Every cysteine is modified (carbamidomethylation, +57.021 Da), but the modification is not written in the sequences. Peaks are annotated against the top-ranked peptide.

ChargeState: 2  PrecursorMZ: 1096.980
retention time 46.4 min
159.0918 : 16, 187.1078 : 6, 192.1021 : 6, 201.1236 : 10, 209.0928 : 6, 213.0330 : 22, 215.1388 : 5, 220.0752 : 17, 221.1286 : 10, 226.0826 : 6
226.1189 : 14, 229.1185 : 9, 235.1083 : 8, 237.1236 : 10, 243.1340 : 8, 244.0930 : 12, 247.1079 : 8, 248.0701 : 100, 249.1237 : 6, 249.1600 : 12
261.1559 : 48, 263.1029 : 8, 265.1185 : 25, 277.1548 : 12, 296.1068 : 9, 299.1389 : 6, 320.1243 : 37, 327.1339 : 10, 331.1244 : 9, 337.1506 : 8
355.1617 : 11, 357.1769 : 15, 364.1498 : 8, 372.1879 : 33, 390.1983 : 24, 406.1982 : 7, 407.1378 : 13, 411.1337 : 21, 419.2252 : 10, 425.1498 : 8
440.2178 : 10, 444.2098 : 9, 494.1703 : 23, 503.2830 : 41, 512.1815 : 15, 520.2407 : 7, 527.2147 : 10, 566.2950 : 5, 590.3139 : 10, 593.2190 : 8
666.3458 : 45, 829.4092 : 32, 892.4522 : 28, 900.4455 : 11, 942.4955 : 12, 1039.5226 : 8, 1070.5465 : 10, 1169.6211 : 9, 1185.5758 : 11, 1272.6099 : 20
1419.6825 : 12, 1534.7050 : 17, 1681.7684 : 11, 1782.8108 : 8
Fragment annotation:
215.1388	internal-EL-28
220.0752	a2
221.1286	internal-TF-28
226.0826	internal-NE-18
235.1083	internal-FS
237.1236	internal-YT-28
243.1340	internal-EL
244.0930	internal-NE
247.1079	internal-YT-18
248.0701	b2
249.1237	internal-TF
249.1600	internal-LY-28
261.1559	y2
263.1029	internal-FD
265.1185	internal-YT
277.1548	internal-LY
299.1389	internal-YY-28
327.1339	internal-YY
331.1244	internal-SNE
357.1769	internal-NEL
364.1498	internal-TFD
372.1879	y3-18
390.1983	y3
406.1982	internal-ELY
407.1378	internal-CYT-18
411.1337	b3
425.1498	internal-CYT
440.2178	internal-LYY
444.2098	internal-SNEL
494.1703	b4-18
503.2830	y4
512.1815	b4
520.2407	internal-NELY
527.2147	internal-YTFD
666.3458	y5
829.4092	y6
942.4955	y7
1185.5758	y9
1272.6099	y10
1419.6825	y11
1534.7050	y12
1681.7684	y13
1782.8108	y14
Candidate: SCYTFDFSNELYYLENK
Estimated probability: 0.99
Also possible: none
PTMs: only the fixed ones
Elemental formula: C100H137N21O33S
Share of listed intensity explained: 74%
Cleavages seen: 13 of 16
Order not fixed by the main ion series: S1-C2, N9-E10, N16-K17

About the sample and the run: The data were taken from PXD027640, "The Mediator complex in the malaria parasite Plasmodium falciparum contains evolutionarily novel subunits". In terms of species, the sample is from Plasmodium falciparum 3D7. Experimental condition: strain: 3D7; genotype: PfMed31 HA-tagged; treatment: bait: PfMed31-HA. Proteolysis: trypsin. Spectrometer: Q Exactive.